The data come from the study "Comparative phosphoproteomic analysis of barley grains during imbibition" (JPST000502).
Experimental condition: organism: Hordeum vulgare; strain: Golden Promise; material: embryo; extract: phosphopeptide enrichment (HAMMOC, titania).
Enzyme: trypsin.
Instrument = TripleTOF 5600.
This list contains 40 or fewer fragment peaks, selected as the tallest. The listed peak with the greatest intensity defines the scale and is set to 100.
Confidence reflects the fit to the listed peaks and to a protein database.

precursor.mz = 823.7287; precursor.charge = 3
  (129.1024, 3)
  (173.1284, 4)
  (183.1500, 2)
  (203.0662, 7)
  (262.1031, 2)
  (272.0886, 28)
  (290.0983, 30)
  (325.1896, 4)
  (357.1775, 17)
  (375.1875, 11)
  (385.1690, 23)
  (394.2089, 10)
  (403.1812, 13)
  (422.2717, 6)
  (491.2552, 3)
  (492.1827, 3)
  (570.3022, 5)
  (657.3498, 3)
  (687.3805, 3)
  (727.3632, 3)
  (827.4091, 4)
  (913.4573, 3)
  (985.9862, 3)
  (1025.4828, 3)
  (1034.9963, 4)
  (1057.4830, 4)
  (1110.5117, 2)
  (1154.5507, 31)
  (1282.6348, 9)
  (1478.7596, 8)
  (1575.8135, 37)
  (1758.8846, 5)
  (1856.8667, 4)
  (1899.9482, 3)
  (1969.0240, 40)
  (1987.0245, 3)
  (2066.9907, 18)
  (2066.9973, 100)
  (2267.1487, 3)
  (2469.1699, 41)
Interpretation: SDSIPLNS(+79.97)PPVKPTEQEFFTR
How sure: secure, 99%
Chemical formula: C107H166N27O38P | Monoisotopic mass: 2468.1625 Da | Error: +0.7 ppm | Bonds covered: 12 of 20 | Neutral mass: 2468.164 Da | Stretches of unproven order: S1-D2, P5-L6, P10-V11, T14-E15, Q16-E17, F18-R21
Fragment matches: {"203.0662": "b2", "262.1031": "a3", "272.0886": "b3-H2O", "290.0983": "b3", "325.1896": "int PLN", "375.1875": "a4", "385.1690": "b4-H2O", "403.1812": "b4", "492.1827": "int PLNS(+79.97)", "570.3022": "y4", "727.3632": "b7", "827.4091": "y6", "1025.4828": "y17-NH3²⁺", "1057.4830": "y8", "1154.5507": "y9", "1282.6348": "y10", "1478.7596": "y12", "1575.8135": "y13", "1758.8846": "y15-H3PO4", "1856.8667": "y15", "1969.0240": "y17-H3PO4", "2066.9973": "y17", "2267.1487": "y19", "2469.1699": "precursor"}